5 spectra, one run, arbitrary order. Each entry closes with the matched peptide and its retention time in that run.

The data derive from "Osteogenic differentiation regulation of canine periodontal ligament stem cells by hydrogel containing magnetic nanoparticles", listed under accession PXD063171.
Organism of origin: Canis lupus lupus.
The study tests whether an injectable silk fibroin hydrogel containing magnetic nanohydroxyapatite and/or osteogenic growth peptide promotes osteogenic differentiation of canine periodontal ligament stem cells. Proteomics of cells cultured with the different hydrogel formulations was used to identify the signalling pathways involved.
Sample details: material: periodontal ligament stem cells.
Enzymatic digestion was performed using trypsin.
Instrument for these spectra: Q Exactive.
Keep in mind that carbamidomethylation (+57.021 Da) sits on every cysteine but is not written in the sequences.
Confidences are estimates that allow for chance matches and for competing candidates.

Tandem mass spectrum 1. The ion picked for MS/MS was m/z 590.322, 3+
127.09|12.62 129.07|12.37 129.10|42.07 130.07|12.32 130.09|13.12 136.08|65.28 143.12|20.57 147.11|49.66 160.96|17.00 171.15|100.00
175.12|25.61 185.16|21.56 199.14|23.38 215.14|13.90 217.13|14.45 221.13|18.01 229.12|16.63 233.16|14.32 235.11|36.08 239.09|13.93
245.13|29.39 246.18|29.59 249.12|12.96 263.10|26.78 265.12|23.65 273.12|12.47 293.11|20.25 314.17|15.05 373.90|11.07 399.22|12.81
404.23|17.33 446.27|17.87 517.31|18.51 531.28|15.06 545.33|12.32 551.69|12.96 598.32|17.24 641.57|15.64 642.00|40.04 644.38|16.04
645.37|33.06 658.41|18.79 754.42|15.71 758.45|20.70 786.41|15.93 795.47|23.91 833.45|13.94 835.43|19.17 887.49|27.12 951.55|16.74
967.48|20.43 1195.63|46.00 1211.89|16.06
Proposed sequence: VVDFIDEGVHIGLEVK
Assignment confidence: near certain
Marked peaks: 129.10 = y1-H2O, 130.09 = y1-NH3, 147.11 = y1, 171.15 = a2, 199.14 = b2, 246.18 = y2, 314.17 = b3, 545.33 = y5, 598.32 = y11²⁺, 658.41 = y6, 795.47 = y7, 835.43 = y15²⁺, 951.55 = y9, 1195.63 = y11
Elution time: 50.1 minutes

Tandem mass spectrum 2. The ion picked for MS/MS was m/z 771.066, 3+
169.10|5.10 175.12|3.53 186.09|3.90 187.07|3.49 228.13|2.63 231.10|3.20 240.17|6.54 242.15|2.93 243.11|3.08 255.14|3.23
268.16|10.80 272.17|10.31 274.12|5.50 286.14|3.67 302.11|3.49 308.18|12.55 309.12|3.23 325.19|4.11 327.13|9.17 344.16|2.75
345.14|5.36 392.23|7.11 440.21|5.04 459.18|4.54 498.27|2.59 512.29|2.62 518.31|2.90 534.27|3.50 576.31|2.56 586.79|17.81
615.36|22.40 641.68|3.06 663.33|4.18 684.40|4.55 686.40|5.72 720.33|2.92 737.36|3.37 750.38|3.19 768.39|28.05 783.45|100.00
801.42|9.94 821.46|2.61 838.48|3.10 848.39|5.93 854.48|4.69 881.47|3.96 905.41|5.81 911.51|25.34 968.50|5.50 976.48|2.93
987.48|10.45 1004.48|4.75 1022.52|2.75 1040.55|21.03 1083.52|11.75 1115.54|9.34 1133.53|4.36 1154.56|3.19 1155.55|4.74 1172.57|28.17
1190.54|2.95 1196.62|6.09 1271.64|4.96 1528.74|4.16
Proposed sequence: GPIGPPGPQGEQGVEGAPAPFVPR
Assignment confidence: near certain
Marked peaks: 169.10 = internal AP, 175.12 = y1, 186.09 = internal QG, 187.07 = internal GE, 240.17 = a3, 255.14 = y2-NH3, 268.16 = b3, 272.17 = y2, 286.14 = internal GVE, 308.18 = y5²⁺, 325.19 = b4, 392.23 = y7²⁺, 512.29 = internal PAPFV, 518.31 = y4, 534.27 = internal PPGPQG, 576.31 = b7, 615.36 = y5, 686.40 = y6, 783.45 = y7, 801.42 = b9, 854.48 = y8, 911.51 = y9, 987.48 = b11, 1022.52 = y21²⁺, 1040.55 = y10, 1115.54 = b12, 1154.56 = b13-H2O, 1155.55 = b13-NH3, 1172.57 = b13, 1271.64 = b14, 1528.74 = b17
Elution time: 30.7 minutes

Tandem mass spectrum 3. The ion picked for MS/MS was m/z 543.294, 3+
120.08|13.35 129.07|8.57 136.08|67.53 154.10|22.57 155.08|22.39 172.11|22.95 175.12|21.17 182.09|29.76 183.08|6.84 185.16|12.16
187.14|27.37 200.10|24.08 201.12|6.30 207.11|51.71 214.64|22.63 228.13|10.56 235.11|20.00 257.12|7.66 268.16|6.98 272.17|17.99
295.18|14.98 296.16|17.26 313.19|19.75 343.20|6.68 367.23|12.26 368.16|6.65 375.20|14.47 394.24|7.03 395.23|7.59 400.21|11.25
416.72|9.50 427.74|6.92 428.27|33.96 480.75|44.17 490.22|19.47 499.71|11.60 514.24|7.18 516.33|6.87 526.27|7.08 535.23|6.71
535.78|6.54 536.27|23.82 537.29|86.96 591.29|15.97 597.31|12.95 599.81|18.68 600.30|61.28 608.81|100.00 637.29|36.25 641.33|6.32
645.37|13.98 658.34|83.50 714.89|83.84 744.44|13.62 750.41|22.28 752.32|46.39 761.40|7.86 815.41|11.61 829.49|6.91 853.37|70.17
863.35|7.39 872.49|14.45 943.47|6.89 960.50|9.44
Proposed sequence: QALVQQGAAFADRPR
Assignment confidence: near certain
Marked peaks: 120.08 = Imm-F, 129.07 = internal GA, 172.11 = a2, 175.12 = y1, 182.09 = b2-H2O, 183.08 = b2-NH3, 200.10 = b2, 214.64 = y3²⁺, 228.13 = internal VQ, 257.12 = internal QQ, 272.17 = y2, 295.18 = b3-H2O, 296.16 = b3-NH3, 313.19 = b3, 394.24 = b4-H2O, 395.23 = b4-NH3, 416.72 = y7²⁺, 428.27 = y3, 480.75 = y9²⁺, 526.27 = y4-NH3, 535.78 = y10-H2O²⁺, 536.27 = y10-NH3²⁺, 537.29 = p-H2O³⁺, 597.31 = y5-NH3, 599.81 = y11-H2O²⁺, 600.30 = y11-NH3²⁺, 608.81 = y11²⁺, 658.34 = y12²⁺, 714.89 = y13²⁺, 750.41 = y14²⁺, 761.40 = y6, 815.41 = y7-NH3, 943.47 = y9-NH3, 960.50 = y9
Elution time: 13.5 minutes

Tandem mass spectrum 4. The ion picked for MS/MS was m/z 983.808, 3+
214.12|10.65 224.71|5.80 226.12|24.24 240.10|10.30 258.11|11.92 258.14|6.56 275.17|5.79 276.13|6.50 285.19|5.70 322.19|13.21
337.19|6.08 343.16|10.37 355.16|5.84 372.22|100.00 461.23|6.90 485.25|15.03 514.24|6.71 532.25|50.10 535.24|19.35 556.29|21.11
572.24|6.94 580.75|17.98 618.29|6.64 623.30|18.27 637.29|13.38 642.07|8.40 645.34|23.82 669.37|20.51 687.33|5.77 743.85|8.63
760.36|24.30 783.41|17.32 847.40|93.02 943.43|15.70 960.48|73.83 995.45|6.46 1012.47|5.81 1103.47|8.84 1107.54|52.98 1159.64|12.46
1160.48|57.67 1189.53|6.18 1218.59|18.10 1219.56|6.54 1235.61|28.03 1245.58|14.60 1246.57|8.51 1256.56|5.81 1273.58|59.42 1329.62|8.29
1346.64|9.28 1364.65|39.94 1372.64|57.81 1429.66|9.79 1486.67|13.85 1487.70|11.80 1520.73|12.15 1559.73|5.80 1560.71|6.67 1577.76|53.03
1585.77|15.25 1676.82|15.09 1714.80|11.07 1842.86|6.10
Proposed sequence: AIHYALNCCGLVGGVEQFISDICPQK
Assignment confidence: near certain
Marked peaks: 214.12 = internal VGG, 226.12 = internal PQ, 240.10 = internal EQ-H2O, 258.11 = internal EQ, 258.14 = y2-NH3, 275.17 = y2, 276.13 = internal QF, 322.19 = b3, 343.16 = internal GGVE, 372.22 = y3, 485.25 = b4, 514.24 = y4-H2O, 532.25 = y4, 556.29 = b5, 572.24 = b10-NH3²⁺, 580.75 = b10²⁺, 637.29 = b11²⁺, 645.34 = y5, 669.37 = b6, 743.85 = b14²⁺, 760.36 = y6, 783.41 = b7, 847.40 = y7, 943.43 = b8, 960.48 = y8, 995.45 = b18²⁺, 1103.47 = b9, 1107.54 = y9, 1160.48 = b10, 1218.59 = y10-NH3, 1235.61 = y10, 1245.58 = a11, 1256.56 = b11-NH3, 1273.58 = b11, 1329.62 = b24-NH3²⁺, 1346.64 = y11-H2O, 1364.65 = y11, 1372.64 = b12, 1429.66 = b13, 1486.67 = b14, 1520.73 = y13, 1559.73 = y14-H2O, 1560.71 = y14-NH3, 1577.76 = y14, 1585.77 = b15, 1676.82 = y15, 1714.80 = b16, 1842.86 = b17
Elution time: 61.4 minutes

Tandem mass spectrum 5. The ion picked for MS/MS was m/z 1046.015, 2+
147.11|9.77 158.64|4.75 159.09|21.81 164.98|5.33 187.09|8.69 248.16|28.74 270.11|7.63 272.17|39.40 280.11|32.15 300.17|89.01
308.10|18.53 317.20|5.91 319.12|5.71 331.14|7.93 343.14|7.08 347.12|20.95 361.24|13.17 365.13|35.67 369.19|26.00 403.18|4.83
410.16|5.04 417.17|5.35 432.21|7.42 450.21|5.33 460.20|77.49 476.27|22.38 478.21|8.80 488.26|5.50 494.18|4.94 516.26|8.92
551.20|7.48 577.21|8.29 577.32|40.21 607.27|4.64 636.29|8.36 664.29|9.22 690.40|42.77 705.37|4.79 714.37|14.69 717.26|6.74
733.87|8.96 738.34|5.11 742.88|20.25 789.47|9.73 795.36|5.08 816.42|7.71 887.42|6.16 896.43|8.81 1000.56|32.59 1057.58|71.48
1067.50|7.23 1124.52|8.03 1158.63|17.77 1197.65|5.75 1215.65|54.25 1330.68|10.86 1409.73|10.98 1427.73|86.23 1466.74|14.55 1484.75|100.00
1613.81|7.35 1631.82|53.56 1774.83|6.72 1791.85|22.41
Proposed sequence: IWCFGPDGTGPNVLTDITK
Assignment confidence: near certain
Marked peaks: 147.11 = y1, 159.09 = Imm-W, 248.16 = y2, 270.11 = internal GPD, 272.17 = a2, 280.11 = internal CF-CO, 300.17 = b2, 308.10 = internal CF, 319.12 = internal WC-CO, 347.12 = internal WC, 361.24 = y3, 365.13 = internal CFG, 417.17 = internal FGPD, 432.21 = a3, 460.20 = b3, 476.27 = y4, 494.18 = internal WCF, 551.20 = internal WCFG, 577.32 = y5, 607.27 = b4, 636.29 = a5, 664.29 = b5, 690.40 = y6, 705.37 = y14-H2O²⁺, 714.37 = y14²⁺, 733.87 = y15-H2O²⁺, 742.88 = y15²⁺, 789.47 = y7, 816.42 = y16²⁺, 887.42 = y17-H2O²⁺, 896.43 = y17²⁺, 1000.56 = y9, 1057.58 = y10, 1158.63 = y11, 1197.65 = y12-H2O, 1215.65 = y12, 1330.68 = y13, 1409.73 = y14-H2O, 1427.73 = y14, 1466.74 = y15-H2O, 1484.75 = y15, 1613.81 = y16-H2O, 1631.82 = y16, 1774.83 = y17-NH3, 1791.85 = y17
Elution time: 59.0 minutes